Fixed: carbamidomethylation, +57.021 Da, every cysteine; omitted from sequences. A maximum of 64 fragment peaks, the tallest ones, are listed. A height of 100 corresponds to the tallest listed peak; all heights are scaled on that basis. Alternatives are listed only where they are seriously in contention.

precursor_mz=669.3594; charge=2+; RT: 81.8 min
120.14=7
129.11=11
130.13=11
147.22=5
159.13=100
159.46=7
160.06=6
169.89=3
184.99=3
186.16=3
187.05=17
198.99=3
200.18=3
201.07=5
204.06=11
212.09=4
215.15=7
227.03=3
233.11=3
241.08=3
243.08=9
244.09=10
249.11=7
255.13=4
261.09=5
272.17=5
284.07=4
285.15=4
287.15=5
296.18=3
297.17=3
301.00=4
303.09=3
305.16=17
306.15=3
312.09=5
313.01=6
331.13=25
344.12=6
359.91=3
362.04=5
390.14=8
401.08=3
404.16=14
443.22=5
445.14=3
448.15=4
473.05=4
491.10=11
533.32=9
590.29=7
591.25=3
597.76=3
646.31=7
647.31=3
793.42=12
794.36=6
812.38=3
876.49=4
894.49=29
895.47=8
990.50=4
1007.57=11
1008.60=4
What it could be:
  SGWLTFLEVTGK [99%]
PTMs: none | Formula: C63H96N14O18 | Theoretical neutral mass: 1336.7027 Da | Intensity explained: 60% | Bonds covered: 9 of 11 | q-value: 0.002 | Precursor neutral mass: 1336.704 Da
Marked peaks: 120.14 -> immonium F, 129.11 -> y1-H2O, 147.22 -> y1, 159.13 -> immonium W, 187.05 -> y2-NH3, 204.06 -> y2, 287.15 -> y3-H2O, 303.09 -> a3, 305.16 -> y3, 331.13 -> b3, 404.16 -> y4, 533.32 -> y5, 646.31 -> y6, 647.31 -> y6 isotope, 793.42 -> y7, 794.36 -> y7 isotope, 876.49 -> y8-H2O, 894.49 -> y8, 895.47 -> y8 isotope, 990.50 -> y9-NH3, 1007.57 -> y9, 1008.60 -> y9 isotope

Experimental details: Enzymatic digestion was performed using trypsin. Fragmentation was done with HCD. Fragments were measured at unit resolution, so match them within 0.5 m/z.